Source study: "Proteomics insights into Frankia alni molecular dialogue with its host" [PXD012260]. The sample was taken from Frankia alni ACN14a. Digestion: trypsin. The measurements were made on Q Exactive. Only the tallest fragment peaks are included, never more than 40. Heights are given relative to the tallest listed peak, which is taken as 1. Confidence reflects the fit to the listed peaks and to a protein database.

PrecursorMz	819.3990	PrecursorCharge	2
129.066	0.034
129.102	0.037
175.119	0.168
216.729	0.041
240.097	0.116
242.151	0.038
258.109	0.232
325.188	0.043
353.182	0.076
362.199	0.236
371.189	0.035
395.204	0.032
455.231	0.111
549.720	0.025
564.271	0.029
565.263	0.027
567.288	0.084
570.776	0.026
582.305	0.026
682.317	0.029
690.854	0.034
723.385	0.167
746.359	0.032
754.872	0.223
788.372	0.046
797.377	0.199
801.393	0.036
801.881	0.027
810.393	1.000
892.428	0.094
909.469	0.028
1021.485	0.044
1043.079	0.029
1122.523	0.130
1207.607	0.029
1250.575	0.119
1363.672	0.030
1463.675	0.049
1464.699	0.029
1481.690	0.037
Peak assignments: y(1) +R = 175.119 | y(3) +YG = 395.204 | y(5) +AT = 567.288 | y(6) +R = 723.385 | y(8)++ +AD = 455.231 | y(12)++ = 690.854 | y(13)++ +Q = 754.872 | b(2) +EQ = 258.109 | b(3) +I = 371.189 | b(13) = 1463.675 | y(8)-NH3 = 892.428 | y(9)-NH3 = 1021.485 | y(10)-NH3 = 1122.523 | y(11)-NH3 = 1250.575 | y(12)-NH3 = 1363.672 | y(13)-NH3++ = 746.359 | b(2)-H2O = 240.097 | b(3)-H2O = 353.182 | precursor-H2O++ = 810.393 | int. QI = 242.151
Assignment: EQIQTEADRATYGR
Chance of being right: 99%
Not ruled out: n/a
Modified residues: none
Elemental formula: C67H108N22O26
Precursor error: +1.8 ppm
Share of listed intensity explained: 74%
Bonds covered: 8 of 13
Protein: Band 7 domain-containing protein (FRAAL0512, Q0RTB4)
Position in protein: 187-200
Observed mass: 1636.783 Da
Stretches of unproven order: Q4-E6, A7-D8, A10-T11, Y12-G13